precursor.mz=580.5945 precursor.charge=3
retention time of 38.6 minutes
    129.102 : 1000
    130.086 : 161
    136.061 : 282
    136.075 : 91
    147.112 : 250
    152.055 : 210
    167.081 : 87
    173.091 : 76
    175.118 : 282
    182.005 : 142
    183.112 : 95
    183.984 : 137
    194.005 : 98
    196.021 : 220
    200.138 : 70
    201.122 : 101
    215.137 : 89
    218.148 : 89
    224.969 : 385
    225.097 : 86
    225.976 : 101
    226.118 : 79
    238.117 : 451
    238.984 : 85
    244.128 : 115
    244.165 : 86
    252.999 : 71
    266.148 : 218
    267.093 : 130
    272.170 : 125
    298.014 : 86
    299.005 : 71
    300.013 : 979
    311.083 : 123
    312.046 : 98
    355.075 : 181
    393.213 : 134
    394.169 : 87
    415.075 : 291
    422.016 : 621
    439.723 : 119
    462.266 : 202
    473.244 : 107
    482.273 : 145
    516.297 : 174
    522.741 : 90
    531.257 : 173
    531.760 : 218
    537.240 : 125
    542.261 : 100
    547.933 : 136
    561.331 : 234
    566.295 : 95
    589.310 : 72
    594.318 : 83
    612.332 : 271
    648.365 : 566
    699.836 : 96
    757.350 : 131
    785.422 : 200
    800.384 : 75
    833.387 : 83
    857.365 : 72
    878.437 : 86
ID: KDSQNS(ph)SQHSVSSLR
Estimated confidence: very low
Not ruled out: KDS(ph)QNSSQHSVSSLR (very low); KDSQNSS(ph)QHSVSSLR (very low)
Positional isomers that this scan does not fully resolve.
Ions assigned (top candidate):
* 175.118 = y1
* 462.266 = y4
* 561.331 = y5
* 648.365 = y6
* 785.422 = y7
* 393.213 = y7++
* 244.128 = b2
* 699.836 = y13-H3PO4++
* 757.350 = y14-H3PO4++
* 226.118 = b2-H2O
* 857.365 = b8-H3PO4
* 547.933 = parent-H3PO4+++

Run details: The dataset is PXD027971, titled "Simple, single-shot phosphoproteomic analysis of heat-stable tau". The study covers Macaca mulatta and Rattus norvegicus. The peptides result from digestion with trypsin. Instrument: Q Exactive.